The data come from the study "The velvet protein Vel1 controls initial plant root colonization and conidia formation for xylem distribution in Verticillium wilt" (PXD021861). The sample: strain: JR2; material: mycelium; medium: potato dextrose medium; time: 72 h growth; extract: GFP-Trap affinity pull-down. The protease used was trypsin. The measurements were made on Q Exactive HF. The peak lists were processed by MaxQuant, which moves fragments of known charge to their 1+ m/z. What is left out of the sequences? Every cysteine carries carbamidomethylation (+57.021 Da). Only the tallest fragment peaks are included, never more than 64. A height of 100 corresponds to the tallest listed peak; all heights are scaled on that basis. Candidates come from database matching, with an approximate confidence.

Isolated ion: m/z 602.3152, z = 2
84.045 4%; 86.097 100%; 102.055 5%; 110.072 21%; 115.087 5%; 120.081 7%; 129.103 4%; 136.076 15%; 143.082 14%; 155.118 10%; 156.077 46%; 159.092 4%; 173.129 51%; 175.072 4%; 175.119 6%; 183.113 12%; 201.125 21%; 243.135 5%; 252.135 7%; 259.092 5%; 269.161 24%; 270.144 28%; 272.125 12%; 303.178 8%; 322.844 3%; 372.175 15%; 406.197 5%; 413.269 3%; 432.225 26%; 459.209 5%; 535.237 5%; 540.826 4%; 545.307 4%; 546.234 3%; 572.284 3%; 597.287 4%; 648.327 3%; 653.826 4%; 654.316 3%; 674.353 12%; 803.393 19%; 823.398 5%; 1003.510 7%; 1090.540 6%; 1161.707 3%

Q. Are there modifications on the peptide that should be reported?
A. No.

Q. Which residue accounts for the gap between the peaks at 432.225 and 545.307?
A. The difference is 113.082, which corresponds to leucine or isoleucine (L/I), residue mass 113.084.

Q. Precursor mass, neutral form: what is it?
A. 1202.616 Da, found by subtracting 1.00728 from the m/z and multiplying the difference by 2.

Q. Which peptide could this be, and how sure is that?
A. ISSIEEIYLH
Reliability: very strong

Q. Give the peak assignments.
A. [(84.045, "immonium E-18"), (86.097, "immonium L/I"), (102.055, "immonium E"), (110.072, "immonium H"), (136.076, "immonium Y"), (156.077, "y_1"), (173.129, "a_2"), (175.072, "SS internal"), (183.113, "b_2-18"), (201.125, "b_2"), (243.135, "IE internal"), (259.092, "EE internal"), (269.161, "y_2"), (270.144, "b_3-18"), (372.175, "IEE internal"), (406.197, "EIY internal"), (432.225, "y_3"), (459.209, "SIEE internal"), (535.237, "EEIY internal"), (545.307, "y_4"), (674.353, "y_5"), (803.393, "y_6"), (1003.510, "y_8"), (1090.540, "y_9")]

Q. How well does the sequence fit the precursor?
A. Taking 602.3164 as the calculated m/z, the error equals -2.0 ppm.